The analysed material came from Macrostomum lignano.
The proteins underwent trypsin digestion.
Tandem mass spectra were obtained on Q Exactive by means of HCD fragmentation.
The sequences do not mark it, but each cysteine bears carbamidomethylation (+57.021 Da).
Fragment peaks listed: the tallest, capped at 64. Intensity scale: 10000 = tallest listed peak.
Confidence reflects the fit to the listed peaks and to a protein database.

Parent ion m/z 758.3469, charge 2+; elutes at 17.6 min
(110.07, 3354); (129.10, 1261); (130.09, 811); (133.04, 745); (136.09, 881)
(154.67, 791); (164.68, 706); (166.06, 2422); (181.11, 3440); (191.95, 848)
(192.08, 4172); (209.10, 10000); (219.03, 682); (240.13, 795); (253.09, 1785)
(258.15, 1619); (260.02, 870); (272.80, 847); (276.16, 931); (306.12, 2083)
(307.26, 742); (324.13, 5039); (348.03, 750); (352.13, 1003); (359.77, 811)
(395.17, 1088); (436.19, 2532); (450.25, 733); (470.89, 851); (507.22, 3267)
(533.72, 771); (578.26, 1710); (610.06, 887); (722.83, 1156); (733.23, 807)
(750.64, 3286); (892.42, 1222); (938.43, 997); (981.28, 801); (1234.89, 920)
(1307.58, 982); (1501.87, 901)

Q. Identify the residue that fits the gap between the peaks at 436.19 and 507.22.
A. The spacing of 71.03 matches alanine (A), whose residue mass is 71.04.

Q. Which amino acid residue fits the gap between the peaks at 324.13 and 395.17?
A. Taking the difference yields 71.04, in agreement with alanine (A), residue mass 71.04.

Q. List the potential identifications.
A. AHDATQSNLAACEK
ID confidence: 99%

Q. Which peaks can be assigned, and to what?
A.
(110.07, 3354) [imm(H)]; (129.10, 1261) [y1-H2O]; (130.09, 811) [y1-NH3]; (133.04, 745) [imm(C(cam))]; (136.09, 881) [n/a]
(154.67, 791) [n/a]; (164.68, 706) [n/a]; (166.06, 2422) [n/a]; (181.11, 3440) [a2]; (191.95, 848) [n/a]
(192.08, 4172) [n/a]; (209.10, 10000) [b2]; (219.03, 682) [n/a]; (240.13, 795) [n/a]; (253.09, 1785) [internal HD]
(258.15, 1619) [y2-H2O]; (260.02, 870) [n/a]; (272.80, 847) [n/a]; (276.16, 931) [y2]; (306.12, 2083) [b3-H2O]
(307.26, 742) [n/a]; (324.13, 5039) [b3]; (348.03, 750) [n/a]; (352.13, 1003) [n/a]; (359.77, 811) [n/a]
(395.17, 1088) [b4]; (436.19, 2532) [y3]; (450.25, 733) [n/a]; (470.89, 851) [n/a]; (507.22, 3267) [y4]
(533.72, 771) [n/a]; (578.26, 1710) [y5]; (610.06, 887) [n/a]; (722.83, 1156) [y13^2+]; (733.23, 807) [n/a]
(750.64, 3286) [n/a]; (892.42, 1222) [y8]; (938.43, 997) [b9]; (981.28, 801) [n/a]; (1234.89, 920) [n/a]
(1307.58, 982) [y12]; (1501.87, 901) [n/a]